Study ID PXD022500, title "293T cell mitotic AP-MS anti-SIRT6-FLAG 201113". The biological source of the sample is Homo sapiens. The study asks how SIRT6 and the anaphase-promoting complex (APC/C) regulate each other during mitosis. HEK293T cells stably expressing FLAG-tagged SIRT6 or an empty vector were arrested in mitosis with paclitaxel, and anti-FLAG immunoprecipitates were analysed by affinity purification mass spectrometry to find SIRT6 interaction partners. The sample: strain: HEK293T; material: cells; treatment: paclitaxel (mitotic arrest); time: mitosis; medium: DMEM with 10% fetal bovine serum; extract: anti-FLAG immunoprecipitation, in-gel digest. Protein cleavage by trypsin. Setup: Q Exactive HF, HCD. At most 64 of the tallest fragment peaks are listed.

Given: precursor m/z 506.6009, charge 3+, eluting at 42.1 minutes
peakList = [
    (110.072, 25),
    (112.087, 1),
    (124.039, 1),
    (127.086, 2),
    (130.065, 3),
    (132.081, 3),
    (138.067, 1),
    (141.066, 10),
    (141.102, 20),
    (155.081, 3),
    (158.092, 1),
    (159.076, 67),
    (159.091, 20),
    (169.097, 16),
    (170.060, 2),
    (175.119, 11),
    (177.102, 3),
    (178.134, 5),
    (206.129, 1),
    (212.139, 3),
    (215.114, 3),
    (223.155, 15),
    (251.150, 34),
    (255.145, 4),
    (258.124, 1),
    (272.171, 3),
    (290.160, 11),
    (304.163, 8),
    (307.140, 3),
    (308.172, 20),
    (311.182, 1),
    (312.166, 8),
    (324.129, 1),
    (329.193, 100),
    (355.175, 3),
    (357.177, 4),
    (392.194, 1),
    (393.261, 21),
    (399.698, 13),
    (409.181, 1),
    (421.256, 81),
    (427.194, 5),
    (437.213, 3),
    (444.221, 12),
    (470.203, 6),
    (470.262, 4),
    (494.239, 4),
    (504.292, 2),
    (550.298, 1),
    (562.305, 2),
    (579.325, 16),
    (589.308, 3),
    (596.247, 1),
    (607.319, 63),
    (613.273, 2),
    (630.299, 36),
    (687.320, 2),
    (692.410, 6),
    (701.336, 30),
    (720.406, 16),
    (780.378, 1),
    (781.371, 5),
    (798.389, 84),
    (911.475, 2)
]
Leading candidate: HLGLE[Carbamidomethyl]IPAWDGPR
Confidence in the match: very likely
Formula: C69H104N20O19 | Calculated monoisotopic mass: 1516.7787 Da | Precursor error: +1.5 ppm | Intensity explained: 85% | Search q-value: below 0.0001 | Source protein: NAD-dependent protein deacylase sirtuin-6 (SIRT6, Q8N6T7) | Precursor neutral mass: 1516.781 Da
Peak assignments: {"329.193": "y3+", "798.389": "y7+", "421.256": "b4+", "607.319": "b5+", "630.299": "y5+", "251.150": "b2+", "701.336": "y6+", "110.072": "imm. H", "393.261": "a4+", "141.102": "internal-PA-CO", "159.091": "imm. W", "308.172": "b3+", "720.406": "b6+", "169.097": "internal-PA", "579.325": "a5+", "223.155": "a2+", "399.698": "y7++", "444.221": "y4+", "175.119": "y1+", "290.160": "b3-H2O+", "312.166": "y3-NH3+", "304.163": "b5++", "692.410": "a6+", "470.203": "internal-PAWD", "427.194": "y4-NH3+", "357.177": "internal-GLE[Carbamidomethyl]", "470.262": "internal-LGLE[Carbamidomethyl]", "255.145": "y2-NH3+", "589.308": "b5-H2O+", "272.171": "y2+", "307.140": "y5-NH3++", "155.081": "internal-GP", "355.175": "internal-PAW", "613.273": "y5-NH3+", "911.475": "y8+", "127.086": "internal-GP-CO", "258.124": "internal-AW", "311.182": "y3-H2O+", "158.092": "y1-NH3+", "112.087": "imm. R-NH3", "780.378": "y7-H2O+"}